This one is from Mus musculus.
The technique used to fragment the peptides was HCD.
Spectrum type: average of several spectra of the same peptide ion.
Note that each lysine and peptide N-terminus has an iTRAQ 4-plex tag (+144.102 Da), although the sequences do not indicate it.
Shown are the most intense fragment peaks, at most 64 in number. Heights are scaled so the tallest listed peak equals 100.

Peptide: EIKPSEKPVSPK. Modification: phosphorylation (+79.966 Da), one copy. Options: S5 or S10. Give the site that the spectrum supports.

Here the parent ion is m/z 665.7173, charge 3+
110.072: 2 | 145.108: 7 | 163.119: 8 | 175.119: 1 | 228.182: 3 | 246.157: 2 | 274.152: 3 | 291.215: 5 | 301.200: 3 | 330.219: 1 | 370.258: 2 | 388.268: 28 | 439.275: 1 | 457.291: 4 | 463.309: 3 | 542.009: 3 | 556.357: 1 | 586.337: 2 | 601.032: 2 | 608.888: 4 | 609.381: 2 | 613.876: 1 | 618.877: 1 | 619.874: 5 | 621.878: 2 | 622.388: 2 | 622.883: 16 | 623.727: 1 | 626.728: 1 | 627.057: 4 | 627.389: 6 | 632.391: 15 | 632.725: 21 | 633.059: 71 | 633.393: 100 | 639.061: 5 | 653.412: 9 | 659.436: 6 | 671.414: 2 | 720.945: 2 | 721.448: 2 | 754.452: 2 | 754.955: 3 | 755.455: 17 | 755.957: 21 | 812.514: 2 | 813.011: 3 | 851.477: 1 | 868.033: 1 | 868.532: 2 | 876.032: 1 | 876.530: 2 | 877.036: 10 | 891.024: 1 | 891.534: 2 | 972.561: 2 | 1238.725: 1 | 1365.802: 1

Agreement with b7++ at 622.883, b9++ at 720.945 and b6 at 972.561 is found for S10 but not for S5. The answer is S10, corresponding to EIKPSEKPVS(+79.97)PK.

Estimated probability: 0.99
Peak labels:
m/z 633.393: precursor-H3PO4+++ 13C
m/z 633.059: precursor-H3PO4+++
m/z 388.268: y2
m/z 755.957: b10-H3PO4++ 13C
m/z 755.455: b10-H3PO4++
m/z 622.883: b7++
m/z 653.412: y5-H3PO4
m/z 145.108: tag ion
m/z 659.436: b3
m/z 291.215: y1
m/z 619.874: y9-H3PO4++
m/z 457.291: y3-H3PO4
m/z 274.152: b1
m/z 813.011: y11-H3PO4++ 13C
m/z 463.309: y6-H3PO4++
m/z 972.561: b6
m/z 586.337: KPSE internal
m/z 812.514: y11-H3PO4++
m/z 721.448: b9++ 13C
m/z 370.258: y2-H2O
m/z 720.945: b9++
m/z 246.157: a1
m/z 671.414: b8++
m/z 613.876: b7-H2O++
m/z 1238.725: y9-H3PO4
m/z 556.357: y4-H3PO4
m/z 330.219: b3++